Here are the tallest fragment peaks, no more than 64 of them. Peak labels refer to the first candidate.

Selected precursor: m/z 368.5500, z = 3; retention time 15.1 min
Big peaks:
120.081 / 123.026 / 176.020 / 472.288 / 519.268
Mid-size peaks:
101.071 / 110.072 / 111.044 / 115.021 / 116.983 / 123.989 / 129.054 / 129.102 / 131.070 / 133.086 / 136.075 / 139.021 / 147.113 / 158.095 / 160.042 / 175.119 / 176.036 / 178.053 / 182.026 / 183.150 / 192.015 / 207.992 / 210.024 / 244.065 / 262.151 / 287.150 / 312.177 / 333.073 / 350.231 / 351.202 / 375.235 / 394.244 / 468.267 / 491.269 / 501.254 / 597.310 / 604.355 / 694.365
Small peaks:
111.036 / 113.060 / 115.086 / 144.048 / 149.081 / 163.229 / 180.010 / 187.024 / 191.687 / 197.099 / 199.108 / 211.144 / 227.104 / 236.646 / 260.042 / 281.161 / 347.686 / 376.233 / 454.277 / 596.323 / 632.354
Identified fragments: 175.12 (y1) | 262.15 (y2) | 375.24 (y3) | 472.29 (y4) | 236.65 (y4²⁺) | 519.27 (b4) | 632.35 (b5) | 454.28 (y4-H2O) | 287.15 (b2-NH3) | 501.25 (b4-H2O) | 491.27 (a4) | 604.36 (a5) | 101.07 (imm Q) | 120.08 (imm F)
Candidate: FRQSLPLSR (confidence 99%)
Modified residues: none | Elemental formula: C49H82N16O13 | Calculated mass: 1102.6247 Da | Precursor error: +3.1 ppm | Cleavages seen: 5 of 8 | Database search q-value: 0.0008 | Protein match: SRC kinase signaling inhibitor 1 (Srcin1, Q9QWI6) | Position in protein: 230-238 | Protein's organism: Mus musculus

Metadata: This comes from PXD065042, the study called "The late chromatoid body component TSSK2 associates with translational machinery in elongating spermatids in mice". The sample was sourced from Mus musculus. Sample conditions: strain: C57BL/6; material: testis lysate; treatment: anti-TSSK2 immunoprecipitation; extract: co-immunoprecipitation on Protein G beads. The enzyme used for digestion was trypsin. Instrument = Q Exactive HF; fragmentation = HCD.